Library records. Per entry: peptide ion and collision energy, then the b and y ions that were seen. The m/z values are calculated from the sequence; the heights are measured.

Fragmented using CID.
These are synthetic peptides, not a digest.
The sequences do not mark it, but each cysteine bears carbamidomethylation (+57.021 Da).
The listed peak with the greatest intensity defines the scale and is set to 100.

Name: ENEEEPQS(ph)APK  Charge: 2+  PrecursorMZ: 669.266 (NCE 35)
<peaks>
mz=707.31 | i=100.0 | ion=y6
mz=836.35 | i=34.0 | ion=y7
mz=244.17 | i=22.0 | ion=y2
mz=631.22 | i=14.0 | ion=b5
mz=482.20 | i=11.0 | ion=y4
mz=483.20 | i=7.0 | ion=y8^2
mz=502.18 | i=7.0 | ion=b4
mz=610.26 | i=6.0 | ion=y5
mz=1094.44 | i=6.0 | ion=y9
mz=547.72 | i=5.0 | ion=y9^2
mz=315.20 | i=4.0 | ion=y3
mz=373.14 | i=3.0 | ion=b3
mz=354.16 | i=2.0 | ion=y6^2
mz=604.75 | i=2.0 | ion=y10^2
mz=856.33 | i=2.0 | ion=b7
mz=965.40 | i=2.0 | ion=y8
mz=305.63 | i=1.0 | ion=y5^2
</peaks>

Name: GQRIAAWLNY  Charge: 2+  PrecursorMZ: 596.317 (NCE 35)
<peaks>
mz=783.43 | i=100.0 | ion=b7
mz=505.78 | i=89.0 | ion=b9^2
mz=896.51 | i=75.0 | ion=b8
mz=409.21 | i=44.0 | ion=y3
mz=296.12 | i=33.0 | ion=y2
mz=526.31 | i=27.0 | ion=b5
mz=666.32 | i=13.0 | ion=y5
mz=392.22 | i=8.0 | ion=b7^2
mz=455.27 | i=8.0 | ion=b4
mz=448.76 | i=7.0 | ion=b8^2
mz=737.36 | i=7.0 | ion=y6
mz=1010.55 | i=7.0 | ion=b9
mz=342.19 | i=6.0 | ion=b3
mz=850.45 | i=5.0 | ion=y7
mz=1006.55 | i=3.0 | ion=y8
mz=182.08 | i=2.0 | ion=y1
mz=503.78 | i=2.0 | ion=y8^2
mz=567.81 | i=2.0 | ion=y9^2
</peaks>

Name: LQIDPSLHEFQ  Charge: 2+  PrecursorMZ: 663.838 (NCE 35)
<peaks>
mz=857.42 | i=100.0 | ion=y7
mz=1085.53 | i=86.0 | ion=y9
mz=972.44 | i=58.0 | ion=y8
mz=654.35 | i=42.0 | ion=b6
mz=1180.60 | i=40.0 | ion=b10
mz=242.15 | i=39.0 | ion=b2
mz=590.80 | i=38.0 | ion=b10^2
mz=486.72 | i=30.0 | ion=y8^2
mz=470.26 | i=29.0 | ion=b4
mz=607.30 | i=24.0 | ion=y10^2
mz=560.25 | i=16.0 | ion=y4
mz=767.43 | i=14.0 | ion=b7
mz=355.23 | i=12.0 | ion=b3
mz=543.27 | i=12.0 | ion=y9^2
mz=517.27 | i=11.0 | ion=b9^2
mz=760.36 | i=10.0 | ion=y6
mz=1033.53 | i=9.0 | ion=b9
mz=294.14 | i=7.0 | ion=y2
mz=904.49 | i=7.0 | ion=b8
mz=452.75 | i=5.0 | ion=b8^2
mz=567.31 | i=5.0 | ion=b5
mz=429.21 | i=4.0 | ion=y7^2
mz=673.33 | i=4.0 | ion=y5
mz=337.17 | i=1.0 | ion=y5^2
mz=423.19 | i=1.0 | ion=y3
</peaks>

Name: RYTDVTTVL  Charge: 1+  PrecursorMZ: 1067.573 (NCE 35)
<peaks>
mz=536.25 | i=100.0 | ion=b4
mz=936.48 | i=26.0 | ion=b8
mz=635.31 | i=10.0 | ion=b5
mz=837.41 | i=10.0 | ion=b7
mz=421.22 | i=6.0 | ion=b3
mz=736.36 | i=4.0 | ion=b6
mz=320.17 | i=2.0 | ion=b2
</peaks>

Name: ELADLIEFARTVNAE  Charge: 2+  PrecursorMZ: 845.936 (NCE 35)
<peaks>
mz=1358.73 | i=100.0 | ion=b12
mz=772.41 | i=76.0 | ion=b14^2
mz=1036.51 | i=76.0 | ion=y9
mz=689.36 | i=73.0 | ion=y6
mz=1158.62 | i=51.0 | ion=b10
mz=907.46 | i=44.0 | ion=y8
mz=1002.51 | i=41.0 | ion=b9
mz=760.39 | i=39.0 | ion=y7
mz=1149.59 | i=28.0 | ion=y10
mz=655.37 | i=27.0 | ion=b6
mz=736.89 | i=24.0 | ion=b13^2
mz=931.48 | i=24.0 | ion=b8
mz=333.14 | i=22.0 | ion=y3
mz=784.41 | i=21.0 | ion=b7
mz=542.28 | i=20.0 | ion=b5
mz=1259.66 | i=19.0 | ion=b11
mz=533.26 | i=14.0 | ion=y5
mz=1472.77 | i=10.0 | ion=b13
mz=630.34 | i=9.0 | ion=b11^2
mz=679.87 | i=6.0 | ion=b12^2
mz=429.20 | i=5.0 | ion=b4
mz=1262.67 | i=5.0 | ion=y11
mz=1377.70 | i=5.0 | ion=y12
mz=432.21 | i=4.0 | ion=y4
mz=781.41 | i=4.0 | ion=y14^2
mz=724.87 | i=3.0 | ion=y13^2
mz=579.81 | i=2.0 | ion=b10^2
mz=1448.74 | i=2.0 | ion=y13
mz=314.17 | i=1.0 | ion=b3
</peaks>

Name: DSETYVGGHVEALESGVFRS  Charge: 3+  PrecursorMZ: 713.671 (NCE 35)
<peaks>
mz=679.81 | i=100.0 | ion=b13^2
mz=652.34 | i=40.0 | ion=y6
mz=695.29 | i=38.0 | ion=b6
mz=787.85 | i=36.0 | ion=b15^2
mz=694.35 | i=30.0 | ion=y13^2
mz=865.90 | i=30.0 | ion=b17^2
mz=744.34 | i=24.0 | ion=b14^2
mz=547.78 | i=18.0 | ion=y10^2
mz=1017.48 | i=18.0 | ion=b19^2
mz=565.31 | i=16.0 | ion=y5
mz=939.43 | i=14.0 | ion=b18^2
mz=596.22 | i=10.0 | ion=b5
mz=623.27 | i=10.0 | ion=b12^2
mz=772.40 | i=10.0 | ion=y15^2
mz=781.38 | i=10.0 | ion=y7
mz=816.36 | i=10.0 | ion=b16^2
mz=409.22 | i=8.0 | ion=y3
mz=853.93 | i=8.0 | ion=y16^2
mz=904.45 | i=8.0 | ion=y17^2
mz=508.29 | i=6.0 | ion=y4
mz=587.75 | i=6.0 | ion=b11^2
mz=597.31 | i=6.0 | ion=y11^2
mz=665.84 | i=6.0 | ion=y12^2
mz=968.97 | i=6.0 | ion=y18^2
mz=326.67 | i=4.0 | ion=y6^2
mz=722.86 | i=4.0 | ion=y14^2
mz=752.31 | i=4.0 | ion=b7
mz=809.33 | i=4.0 | ion=b8
mz=894.47 | i=4.0 | ion=y8
mz=965.51 | i=4.0 | ion=y9
mz=1094.55 | i=4.0 | ion=y10
mz=1174.50 | i=4.0 | ion=b11
mz=946.39 | i=2.0 | ion=b9
mz=1245.54 | i=2.0 | ion=b12
</peaks>

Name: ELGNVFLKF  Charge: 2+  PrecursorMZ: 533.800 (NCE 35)
<peaks>
mz=554.33 | i=100.0 | ion=y4
mz=294.18 | i=79.8 | ion=y2
mz=166.09 | i=36.9 | ion=y1
mz=407.27 | i=28.6 | ion=y3
mz=824.47 | i=27.4 | ion=y7
mz=901.51 | i=25.0 | ion=b8
mz=451.26 | i=21.4 | ion=b8^2
mz=653.40 | i=19.0 | ion=y5
mz=773.42 | i=15.5 | ion=b7
mz=513.27 | i=9.5 | ion=b5
mz=243.13 | i=7.1 | ion=b2
mz=412.74 | i=7.1 | ion=y7^2
mz=277.67 | i=6.0 | ion=y4^2
mz=660.34 | i=3.6 | ion=b6
mz=767.45 | i=3.6 | ion=y6
mz=414.20 | i=2.4 | ion=b4
mz=469.28 | i=2.4 | ion=y8^2
mz=384.23 | i=1.2 | ion=y6^2
</peaks>

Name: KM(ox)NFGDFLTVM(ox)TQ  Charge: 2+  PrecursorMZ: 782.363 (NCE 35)
<peaks>
mz=1169.57 | i=100.0 | ion=b10
mz=969.45 | i=77.0 | ion=b8
mz=709.30 | i=56.0 | ion=b6
mz=1070.50 | i=38.0 | ion=b9
mz=1316.60 | i=36.0 | ion=b11
mz=395.16 | i=31.0 | ion=y3
mz=595.28 | i=31.0 | ion=y5
mz=856.37 | i=25.0 | ion=b7
mz=970.46 | i=24.0 | ion=y8
mz=708.36 | i=21.0 | ion=y6
mz=855.43 | i=17.0 | ion=y7
mz=1417.65 | i=11.0 | ion=b12
mz=248.12 | i=10.0 | ion=y2
mz=494.23 | i=10.0 | ion=y4
mz=658.80 | i=9.0 | ion=b11^2
mz=1027.48 | i=8.0 | ion=y9
mz=537.25 | i=7.0 | ion=b4
mz=1174.54 | i=4.0 | ion=y10
mz=1288.59 | i=4.0 | ion=y11
mz=594.27 | i=3.0 | ion=b5
mz=276.14 | i=2.0 | ion=b2
mz=390.18 | i=2.0 | ion=b3
</peaks>

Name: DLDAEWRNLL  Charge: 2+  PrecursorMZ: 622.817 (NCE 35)
<peaks>
mz=557.27 | i=100.0 | ion=b9^2
mz=701.41 | i=18.0 | ion=y5
mz=544.22 | i=13.0 | ion=b5
mz=1000.45 | i=13.0 | ion=b8
mz=515.33 | i=10.0 | ion=y4
mz=500.73 | i=9.0 | ion=b8^2
mz=830.45 | i=8.0 | ion=y6
mz=1016.52 | i=8.0 | ion=y8
mz=886.41 | i=7.0 | ion=b7
mz=730.30 | i=6.0 | ion=b6
mz=1113.53 | i=6.0 | ion=b9
mz=344.15 | i=5.0 | ion=b3
mz=901.49 | i=5.0 | ion=y7
mz=229.12 | i=4.0 | ion=b2
mz=415.18 | i=4.0 | ion=b4
mz=508.76 | i=3.0 | ion=y8^2
mz=245.19 | i=2.0 | ion=y2
mz=359.23 | i=1.0 | ion=y3
mz=443.71 | i=1.0 | ion=b7^2
</peaks>

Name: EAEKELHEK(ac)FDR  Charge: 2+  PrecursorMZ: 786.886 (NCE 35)
<peaks>
mz=873.42 | i=100.0 | ion=y6
mz=622.33 | i=97.0 | ion=y9^2
mz=986.51 | i=79.0 | ion=y7
mz=1115.55 | i=72.0 | ion=y8
mz=736.36 | i=63.0 | ion=y5
mz=722.36 | i=57.0 | ion=y11^2
mz=607.32 | i=55.0 | ion=y4
mz=568.78 | i=42.0 | ion=b9^2
mz=686.85 | i=42.0 | ion=y10^2
mz=1398.65 | i=39.0 | ion=b11
mz=837.41 | i=24.0 | ion=b7
mz=437.21 | i=22.0 | ion=y3
mz=700.35 | i=18.0 | ion=b6
mz=966.45 | i=18.0 | ion=b8
mz=587.27 | i=16.0 | ion=b5
mz=1136.56 | i=12.0 | ion=b9
mz=558.28 | i=9.0 | ion=y8^2
mz=483.73 | i=8.0 | ion=b8^2
mz=1243.64 | i=8.0 | ion=y9
mz=458.22 | i=7.0 | ion=b4
mz=290.15 | i=6.0 | ion=y2
mz=330.13 | i=5.0 | ion=b3
mz=699.83 | i=5.0 | ion=b11^2
mz=1283.63 | i=5.0 | ion=b10
mz=1372.69 | i=3.0 | ion=y10
mz=350.68 | i=2.0 | ion=b6^2
mz=419.21 | i=2.0 | ion=b7^2
mz=493.76 | i=2.0 | ion=y7^2
</peaks>

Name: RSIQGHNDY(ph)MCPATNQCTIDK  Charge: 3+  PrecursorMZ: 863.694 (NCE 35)
<peaks>
mz=721.77 | i=100.0 | ion=b11^2
mz=1147.54 | i=78.0 | ion=y10
mz=576.24 | i=60.0 | ion=b9^2
mz=641.76 | i=31.0 | ion=b10^2
mz=574.27 | i=27.0 | ion=y10^2
mz=805.82 | i=26.0 | ion=b13^2
mz=979.45 | i=22.0 | ion=y8
mz=654.29 | i=19.0 | ion=y11^2
mz=1221.98 | i=15.0 | ion=b20^2
mz=878.40 | i=12.0 | ion=y7
mz=636.30 | i=11.0 | ion=y5
mz=679.36 | i=10.0 | ion=b6
mz=764.36 | i=10.0 | ion=y6
mz=1282.50 | i=10.0 | ion=b10
mz=1307.57 | i=10.0 | ion=y11
mz=454.72 | i=9.0 | ion=b8^2
mz=977.39 | i=8.0 | ion=b16^2
mz=1442.53 | i=8.0 | ion=b11
mz=485.28 | i=7.0 | ion=b4
mz=1050.49 | i=7.0 | ion=y9
mz=770.30 | i=6.0 | ion=b12^2
mz=908.43 | i=6.0 | ion=b8
mz=1164.47 | i=6.0 | ion=b19^2
mz=913.36 | i=5.0 | ion=b15^2
mz=793.41 | i=4.0 | ion=b7
mz=1052.90 | i=4.0 | ion=y17^2
mz=1151.46 | i=4.0 | ion=b9
mz=262.14 | i=3.0 | ion=y2
mz=357.22 | i=3.0 | ion=b3
mz=375.22 | i=3.0 | ion=y3
mz=476.27 | i=3.0 | ion=y4
mz=542.30 | i=3.0 | ion=b5
mz=955.86 | i=3.0 | ion=y15^2
mz=1057.41 | i=3.0 | ion=b17^2
mz=397.21 | i=2.0 | ion=b7^2
mz=439.71 | i=2.0 | ion=y7^2
mz=490.23 | i=2.0 | ion=y8^2
mz=1173.47 | i=2.0 | ion=y19^2
mz=1438.61 | i=2.0 | ion=y12
mz=340.19 | i=1.0 | ion=b6^2
mz=719.81 | i=1.0 | ion=y12^2
mz=841.32 | i=1.0 | ion=y13^2
mz=856.34 | i=1.0 | ion=b14^2
mz=1116.93 | i=1.0 | ion=y18^2
mz=1681.64 | i=1.0 | ion=y13
</peaks>